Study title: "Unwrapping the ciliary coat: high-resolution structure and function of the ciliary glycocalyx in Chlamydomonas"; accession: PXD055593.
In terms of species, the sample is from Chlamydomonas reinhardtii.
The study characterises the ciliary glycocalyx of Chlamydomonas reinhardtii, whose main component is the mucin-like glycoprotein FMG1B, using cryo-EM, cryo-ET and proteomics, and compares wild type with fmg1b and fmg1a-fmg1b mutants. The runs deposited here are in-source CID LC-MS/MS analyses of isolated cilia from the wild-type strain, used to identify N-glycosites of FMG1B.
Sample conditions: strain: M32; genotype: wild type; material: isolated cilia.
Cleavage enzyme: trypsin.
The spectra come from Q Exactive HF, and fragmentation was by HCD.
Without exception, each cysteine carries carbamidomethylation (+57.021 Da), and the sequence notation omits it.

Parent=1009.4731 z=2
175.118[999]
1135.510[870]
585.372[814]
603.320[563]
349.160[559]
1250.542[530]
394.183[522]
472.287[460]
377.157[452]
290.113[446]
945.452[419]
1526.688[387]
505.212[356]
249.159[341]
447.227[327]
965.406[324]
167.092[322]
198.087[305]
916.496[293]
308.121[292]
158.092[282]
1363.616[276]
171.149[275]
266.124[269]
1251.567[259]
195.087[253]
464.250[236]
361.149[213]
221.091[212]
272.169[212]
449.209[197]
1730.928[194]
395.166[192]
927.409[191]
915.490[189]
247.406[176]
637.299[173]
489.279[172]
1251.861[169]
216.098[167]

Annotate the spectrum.
175.118 = y1 +R, 489.279 = y5, 603.320 = y6 +N, 965.406 = y9 +SCD, 1135.510 = y11 +GL, 1250.542 = y12 +D, 1363.616 = y13 +L, 1526.688 = y14 +Y, 221.091 = b2 +YG, 308.121 = b3 +S, 158.092 = y1-NH3, 290.113 = b3-H2O, 361.149 = b4-H2O, 637.299 = b6-H2O, 198.087 = GSA-H2O internal, 216.098 = GSA internal

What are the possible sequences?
{"YGSALYLDGLSCDNAAATR": 0.99}